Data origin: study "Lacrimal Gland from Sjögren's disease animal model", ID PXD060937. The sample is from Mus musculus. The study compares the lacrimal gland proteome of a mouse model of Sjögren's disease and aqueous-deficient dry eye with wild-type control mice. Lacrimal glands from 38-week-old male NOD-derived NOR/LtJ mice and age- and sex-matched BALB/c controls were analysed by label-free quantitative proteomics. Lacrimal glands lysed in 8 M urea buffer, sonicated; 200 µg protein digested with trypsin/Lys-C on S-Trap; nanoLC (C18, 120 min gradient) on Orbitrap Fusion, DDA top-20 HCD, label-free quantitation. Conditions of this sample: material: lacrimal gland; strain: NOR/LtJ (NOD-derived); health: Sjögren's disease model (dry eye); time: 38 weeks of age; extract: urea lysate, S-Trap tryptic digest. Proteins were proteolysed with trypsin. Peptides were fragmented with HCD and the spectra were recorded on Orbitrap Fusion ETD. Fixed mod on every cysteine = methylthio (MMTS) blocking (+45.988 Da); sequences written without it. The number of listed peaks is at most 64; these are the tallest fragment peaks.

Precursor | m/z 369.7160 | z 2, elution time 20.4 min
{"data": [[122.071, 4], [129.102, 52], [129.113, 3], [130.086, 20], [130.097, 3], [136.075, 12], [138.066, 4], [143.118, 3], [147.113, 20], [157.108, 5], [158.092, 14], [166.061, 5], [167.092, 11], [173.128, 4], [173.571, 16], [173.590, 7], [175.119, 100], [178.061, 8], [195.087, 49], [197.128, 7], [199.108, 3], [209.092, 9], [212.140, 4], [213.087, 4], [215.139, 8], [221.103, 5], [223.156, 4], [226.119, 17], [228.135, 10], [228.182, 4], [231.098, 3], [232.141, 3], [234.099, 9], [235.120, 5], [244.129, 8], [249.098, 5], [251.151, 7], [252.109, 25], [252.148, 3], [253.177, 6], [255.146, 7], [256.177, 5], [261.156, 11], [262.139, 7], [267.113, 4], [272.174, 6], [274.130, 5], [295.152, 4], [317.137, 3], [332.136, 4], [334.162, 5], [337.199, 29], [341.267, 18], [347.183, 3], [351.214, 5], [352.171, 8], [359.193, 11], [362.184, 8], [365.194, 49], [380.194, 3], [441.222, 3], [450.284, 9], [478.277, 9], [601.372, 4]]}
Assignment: HGGLINK
Match confidence: 98%
Modifications: none | Formula: C32H55N11O9 | Explained intensity: 45% | Cleavages seen: 6 of 6
Fragment assignments: 147.113 [y1], 261.156 [y2], 601.372 [y6], 195.087 [b2], 252.109 [b3], 365.194 [b4], 478.277 [b5], 129.102 [y1-H2O], 130.086 [y1-NH3], 244.129 [y2-NH3], 234.099 [b3-H2O], 347.183 [b4-H2O], 167.092 [a2], 337.199 [a4], 450.284 [a5], 228.135 [int(GGL)]